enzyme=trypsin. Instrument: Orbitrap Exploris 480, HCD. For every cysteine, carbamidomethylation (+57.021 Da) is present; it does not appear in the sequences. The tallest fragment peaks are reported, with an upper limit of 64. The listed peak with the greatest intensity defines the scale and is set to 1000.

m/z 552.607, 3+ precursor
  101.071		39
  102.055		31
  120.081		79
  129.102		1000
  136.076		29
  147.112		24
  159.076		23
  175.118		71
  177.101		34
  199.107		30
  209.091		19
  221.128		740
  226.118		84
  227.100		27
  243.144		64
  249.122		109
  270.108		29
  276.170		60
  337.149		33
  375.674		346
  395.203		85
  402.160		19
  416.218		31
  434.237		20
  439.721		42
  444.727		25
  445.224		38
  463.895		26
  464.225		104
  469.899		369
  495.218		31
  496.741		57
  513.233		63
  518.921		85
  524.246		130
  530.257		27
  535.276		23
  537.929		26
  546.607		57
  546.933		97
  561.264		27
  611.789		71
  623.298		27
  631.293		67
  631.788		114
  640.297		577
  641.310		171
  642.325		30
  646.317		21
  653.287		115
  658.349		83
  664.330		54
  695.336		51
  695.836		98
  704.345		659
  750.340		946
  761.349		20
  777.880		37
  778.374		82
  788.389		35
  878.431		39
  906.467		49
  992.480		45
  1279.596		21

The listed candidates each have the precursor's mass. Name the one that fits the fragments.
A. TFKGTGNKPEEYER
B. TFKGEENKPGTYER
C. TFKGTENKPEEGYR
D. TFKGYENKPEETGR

C
How many b and y ions does each candidate match? 9 for A, 8 for B, 21 for C and 9 for D.

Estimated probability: 0.99
Annotated peaks:
102.055  immonium E
120.081  immonium F
136.076  immonium Y
159.076  internal GT
175.118  y1
199.107  internal PE-CO
209.091  internal PE-H2O
221.128  a2
227.100  internal PE
243.144  internal NK
249.122  b2
276.170  internal FK
375.674  y6^2+
395.203  y3
402.160  internal GTEN
434.237  b4
439.721  y7^2+
444.727  b8-H2O^2+
445.224  b8-NH3^2+
469.899  y12^3+
496.741  y8^2+
518.921  y13^3+
524.246  y4
546.607  p-H2O^3+
546.933  p-NH3^3+
561.264  y9^2+
611.789  y10^2+
631.293  y11-H2O^2+
631.788  y11-NH3^2+
640.297  y11^2+
646.317  b6-H2O
653.287  y5
664.330  b6
695.336  y12-H2O^2+
695.836  y12-NH3^2+
704.345  y12^2+
750.340  y6
761.349  b7-NH3
777.880  y13^2+
778.374  b7
878.431  y7
906.467  b8
992.480  y8
1279.596  y11